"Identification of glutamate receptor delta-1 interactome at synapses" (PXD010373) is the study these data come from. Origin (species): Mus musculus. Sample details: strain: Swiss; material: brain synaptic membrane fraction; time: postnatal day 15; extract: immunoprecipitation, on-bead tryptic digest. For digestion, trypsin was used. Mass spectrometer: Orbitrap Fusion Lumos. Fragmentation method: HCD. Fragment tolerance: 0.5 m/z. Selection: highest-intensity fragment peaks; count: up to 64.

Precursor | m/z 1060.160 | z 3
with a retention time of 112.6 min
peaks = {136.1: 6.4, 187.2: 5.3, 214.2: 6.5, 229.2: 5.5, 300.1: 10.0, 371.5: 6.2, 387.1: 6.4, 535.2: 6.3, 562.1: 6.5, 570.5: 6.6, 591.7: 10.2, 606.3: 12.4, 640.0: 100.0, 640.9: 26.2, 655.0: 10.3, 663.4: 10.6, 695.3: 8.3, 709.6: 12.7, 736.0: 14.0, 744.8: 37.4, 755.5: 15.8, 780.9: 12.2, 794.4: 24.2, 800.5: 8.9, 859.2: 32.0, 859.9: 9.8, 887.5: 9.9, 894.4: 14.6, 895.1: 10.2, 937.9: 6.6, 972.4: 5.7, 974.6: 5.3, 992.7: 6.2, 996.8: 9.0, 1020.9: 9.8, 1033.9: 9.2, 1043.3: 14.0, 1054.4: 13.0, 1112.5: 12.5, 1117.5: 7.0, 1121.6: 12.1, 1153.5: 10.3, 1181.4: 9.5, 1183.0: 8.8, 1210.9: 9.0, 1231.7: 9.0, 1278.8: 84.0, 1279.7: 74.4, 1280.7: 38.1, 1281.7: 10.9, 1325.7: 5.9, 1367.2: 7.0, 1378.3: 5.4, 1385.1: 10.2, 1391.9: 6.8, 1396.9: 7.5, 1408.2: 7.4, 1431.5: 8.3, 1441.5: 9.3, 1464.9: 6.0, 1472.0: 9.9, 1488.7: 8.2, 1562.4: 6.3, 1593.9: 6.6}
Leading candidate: YDPDSGHDSGAEDAAVEALPPFAFLTIGMGK
Estimated confidence: 90%
Molecular formula: C141H208N34O48S; Share of listed intensity explained: 54%; Backbone bonds with an ion: 10 of 30; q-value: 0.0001; Observed mass: 3177.458 Da; Stretches of unproven order: Y1-D8, S9-E12, D13-A14, P20-F22, A23-L25, T26-K31
What each peak is: y2-NH3 at 187.2, y6 at 606.3, y12++ at 640.0, b14++ at 709.6, b15-H2O++ at 736.0, b15++ at 744.8, b16++ at 794.4, b17++ at 859.2, b8 at 887.5, b18++ at 894.4, precursor-H2O+++ at 1054.4, b22-H2O++ at 1112.5, b22++ at 1121.6, b12 at 1231.7, y12 at 1278.8, y12 iso1 at 1279.7, b27-H2O++ at 1385.1, y13 at 1391.9, b15 or b29++ at 1488.7